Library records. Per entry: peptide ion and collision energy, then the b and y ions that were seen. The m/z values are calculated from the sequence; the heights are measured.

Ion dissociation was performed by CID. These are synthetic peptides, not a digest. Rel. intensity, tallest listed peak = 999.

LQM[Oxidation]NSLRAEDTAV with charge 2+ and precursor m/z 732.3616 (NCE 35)
242.150 (40) [b2] | 290.171 (30) [y3] | 389.185 (20) [b3] | 405.198 (40) [y4] | 503.228 (30) [b4] | 530.266 (50) [b9^2+] |
534.241 (30) [y5] | 538.273 (10) [y10^2+] | 587.780 (90) [b10^2+] | 590.260 (40) [b5] | 605.278 (40) [y6] | 611.790 (50) [y11^2+] |
638.304 (749) [b11^2+] | 673.822 (999) [b12^2+] | 675.820 (70) [y12^2+] | 703.344 (30) [b6] | 761.379 (100) [y7] | 859.445 (120) [b7] |
874.463 (50) [y8] | 930.483 (110) [b8] | 961.495 (50) [y9] | 1059.525 (240) [b9] | 1075.538 (60) [y10] | 1174.552 (150) [b10] |
1222.573 (150) [y11] | 1275.600 (40) [b11]